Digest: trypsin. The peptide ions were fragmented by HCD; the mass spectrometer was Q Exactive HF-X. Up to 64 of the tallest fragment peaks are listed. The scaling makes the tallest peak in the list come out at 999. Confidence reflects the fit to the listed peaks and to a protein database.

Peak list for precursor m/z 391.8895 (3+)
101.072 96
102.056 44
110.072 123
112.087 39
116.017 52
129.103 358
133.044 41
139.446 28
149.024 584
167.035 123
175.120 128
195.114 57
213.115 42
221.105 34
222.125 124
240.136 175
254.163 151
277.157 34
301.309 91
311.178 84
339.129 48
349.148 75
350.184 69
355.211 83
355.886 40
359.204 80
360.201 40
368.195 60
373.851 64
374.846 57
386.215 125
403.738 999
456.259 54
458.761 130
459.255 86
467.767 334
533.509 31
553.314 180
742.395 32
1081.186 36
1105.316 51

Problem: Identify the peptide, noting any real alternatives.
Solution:
1. [Gln->pyro-Glu]-QKQPRPPPSR: 99%

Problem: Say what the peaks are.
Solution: y1 at 175.12 | y3 at 359.20 | y4 at 456.26 | y5 at 553.31 | y5 2+ at 277.16 | y6 2+ at 355.21 | y7 2+ at 403.74 | y8 2+ at 467.77 | b2 at 240.14 | b3 at 368.20 | b5 2+ at 311.18 | y8-H2O 2+ at 458.76 | y8-NH3 2+ at 459.26 | b2-H2O at 222.13 | b3-H2O at 350.18 | precursor-NH3 3+ at 386.22 | internal-PP at 195.11 | internal-PR at 254.16 | immonium Q at 101.07 | immonium R-NH3 at 112.09

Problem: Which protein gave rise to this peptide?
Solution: Adipocyte enhancer-binding protein 1 (AEBP1, Q8IUX7), residues 253 to 262.

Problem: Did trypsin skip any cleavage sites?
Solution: 1, located after K2.

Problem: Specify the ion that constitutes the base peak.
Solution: It is y7 2+ at m/z 403.738: the last 7 residues (PRPPPSR), charge 2+.

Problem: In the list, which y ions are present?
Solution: y1, y3, y4, y5, y6, y7 and y8.